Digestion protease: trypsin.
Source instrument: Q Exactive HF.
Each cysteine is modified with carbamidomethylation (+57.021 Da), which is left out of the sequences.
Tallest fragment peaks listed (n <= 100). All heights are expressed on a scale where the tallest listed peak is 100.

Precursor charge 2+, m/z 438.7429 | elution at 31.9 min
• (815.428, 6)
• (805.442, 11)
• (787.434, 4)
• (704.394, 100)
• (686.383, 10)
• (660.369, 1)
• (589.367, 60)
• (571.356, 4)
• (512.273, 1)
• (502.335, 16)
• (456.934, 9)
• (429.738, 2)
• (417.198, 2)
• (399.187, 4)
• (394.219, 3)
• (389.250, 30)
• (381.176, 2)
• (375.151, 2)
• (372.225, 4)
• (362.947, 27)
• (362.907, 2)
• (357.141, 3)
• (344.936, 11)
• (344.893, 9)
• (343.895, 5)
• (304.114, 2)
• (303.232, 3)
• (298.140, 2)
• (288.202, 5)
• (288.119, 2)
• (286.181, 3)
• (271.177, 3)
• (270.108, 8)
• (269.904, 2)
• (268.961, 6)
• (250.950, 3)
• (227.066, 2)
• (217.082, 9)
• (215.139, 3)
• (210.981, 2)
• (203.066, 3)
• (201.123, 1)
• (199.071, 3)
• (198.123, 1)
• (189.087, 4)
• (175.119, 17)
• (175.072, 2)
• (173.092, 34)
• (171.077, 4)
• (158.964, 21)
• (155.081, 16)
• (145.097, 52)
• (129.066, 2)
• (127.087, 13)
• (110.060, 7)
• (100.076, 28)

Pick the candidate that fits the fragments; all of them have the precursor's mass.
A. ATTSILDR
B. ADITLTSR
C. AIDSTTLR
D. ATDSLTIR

D, which is ATDSLTIR.

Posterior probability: 0.99
Peaks accounted for: 175.12 [y1], 288.20 [y2], 389.25 [y3], 502.34 [y4], 589.37 [y5], 704.39 [y6], 805.44 [y7], 173.09 [b2], 288.12 [b3], 375.15 [b4], 271.18 [y2-17], 372.23 [y3-17], 571.36 [y5-18], 286.18 [y5-18(2+)], 686.38 [y6-18], 787.43 [y7-18], 394.22 [y7-18(2+)], 155.08 [b2-18], 270.11 [b3-18], 357.14 [b4-18], 145.10 [a2], 429.74 [prec-18(2+)], 175.07 [int. DS-28], 189.09 [int. TD-28], 199.07 [int. TD-18], 201.12 [int. SL], 203.07 [int. DS], 215.14 [int. LT], 217.08 [int. TD], 304.11 [int. TDS], 417.20 [int. TDSL]